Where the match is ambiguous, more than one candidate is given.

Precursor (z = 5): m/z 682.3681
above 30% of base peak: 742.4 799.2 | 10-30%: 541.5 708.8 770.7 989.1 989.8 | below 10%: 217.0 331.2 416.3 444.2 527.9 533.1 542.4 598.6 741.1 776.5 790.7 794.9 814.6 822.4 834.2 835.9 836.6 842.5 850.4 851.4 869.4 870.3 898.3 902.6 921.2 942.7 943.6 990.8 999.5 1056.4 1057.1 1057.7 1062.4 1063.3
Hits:
- SENLPYVVHFVPSVTYEHIDLRLDNPILK | 0.90
Modified residues: none
Formula: C158H243N39O45
Calculated mass: 3406.7925 Da
Precursor mass error: +3.4 ppm
Intensity explained: 27%
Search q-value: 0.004
From protein: ABC transporter substrate-binding protein (B9G79_08215, A0A1Z3N7X4)
Residues: 287-315
Observed mass: 3406.804 Da
Fragment annotation:
541.5,b5 or y9²⁺
708.8,y18³⁺
770.7,b20-H2O³⁺
836.6,y21³⁺
989.1,y25³⁺
1062.4,y18²⁺

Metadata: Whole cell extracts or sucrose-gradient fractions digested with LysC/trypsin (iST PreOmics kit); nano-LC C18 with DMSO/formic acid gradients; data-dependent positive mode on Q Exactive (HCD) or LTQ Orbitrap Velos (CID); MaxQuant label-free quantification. Proteins were digested with trypsin. Fragmentation mode: CID. Low-resolution MS/MS; allow 0.5 m/z on fragment masses.